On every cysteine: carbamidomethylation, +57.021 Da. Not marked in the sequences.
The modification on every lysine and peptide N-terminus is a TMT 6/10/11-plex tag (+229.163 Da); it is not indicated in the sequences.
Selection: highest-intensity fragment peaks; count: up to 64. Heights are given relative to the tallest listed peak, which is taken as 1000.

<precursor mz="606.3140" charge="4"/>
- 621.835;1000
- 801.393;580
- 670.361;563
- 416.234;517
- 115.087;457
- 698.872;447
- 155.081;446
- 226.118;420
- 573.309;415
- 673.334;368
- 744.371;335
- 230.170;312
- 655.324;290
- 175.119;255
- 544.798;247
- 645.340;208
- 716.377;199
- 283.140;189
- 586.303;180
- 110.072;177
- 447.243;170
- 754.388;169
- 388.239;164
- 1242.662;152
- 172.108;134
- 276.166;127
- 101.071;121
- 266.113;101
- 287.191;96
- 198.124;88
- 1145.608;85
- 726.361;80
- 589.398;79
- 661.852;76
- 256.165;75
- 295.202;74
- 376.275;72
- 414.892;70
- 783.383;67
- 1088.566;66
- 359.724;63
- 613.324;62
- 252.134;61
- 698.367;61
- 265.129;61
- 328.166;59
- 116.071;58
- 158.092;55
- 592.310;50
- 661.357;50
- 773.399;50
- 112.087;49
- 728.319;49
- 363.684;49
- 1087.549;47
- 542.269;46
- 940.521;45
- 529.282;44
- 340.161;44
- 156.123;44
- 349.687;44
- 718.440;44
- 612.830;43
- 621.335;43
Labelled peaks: {"y10(2+)": 621.835, "b7": 801.393, "y11(2+)": 670.361, "b2": 416.234, "y12(2+)": 698.872, "internal GP": 155.081, "internal PQ": 226.118, "y9(2+)": 573.309, "b5": 673.334, "b6": 744.371, "whole tag": 230.170, "b5-H2O": 655.324, "y1": 175.119, "y8(2+)": 544.798, "a5": 645.340, "a6": 716.377, "internal GPQ": 283.140, "b4": 586.303, "y11(3+)": 447.243, "y13-NH3(2+)": 754.388, "a2": 388.239, "y10": 1242.662, "immonium Q": 101.071, "b1": 287.191, "internal PQ-CO": 198.124, "y9": 1145.608, "b6-H2O": 726.361, "y3": 589.398, "y11-NH3(2+)": 661.852, "y3(2+)": 295.202, "y10(3+)": 414.892, "b7-H2O": 783.383, "y4(2+)": 359.724, "y10-NH3(2+)": 613.324, "internal GPP": 252.134, "y1-NH3": 158.092, "y11-H2O(2+)": 661.357, "a7": 773.399, "immonium R-NH3": 112.087, "b3": 529.282, "internal GPQG": 340.161, "y4": 718.440, "y10-H2O(2+)": 612.830}
Assignment: GEP(+15.99)GSAGPQGPPGPSGEEGKR, 0.90
Modified residues: oxidation on P3
Molecular formula: C96[13C]8H166N28[15N]2O36
Precursor error: -0.9 ppm
Bond coverage: 15 of 20
Protein: Collagen alpha-2(I) chain (COL1A2, P08123)
Position in protein: 361-381
Stretches of unproven order: P8-Q9, P14-E17, G19-K20

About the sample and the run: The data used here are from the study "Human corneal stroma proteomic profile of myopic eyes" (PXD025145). Material from Homo sapiens was analysed. Experimental condition: run type: fraction series; material: corneal stroma tissue (surgical lenticule); clinical group: myopia; tmt channels: low myopia (3 pools) and high myopia (3 pools); fraction: fraction 2. The protease here was trypsin. Spectra were acquired by HCD fragmentation; the instrument was Q Exactive.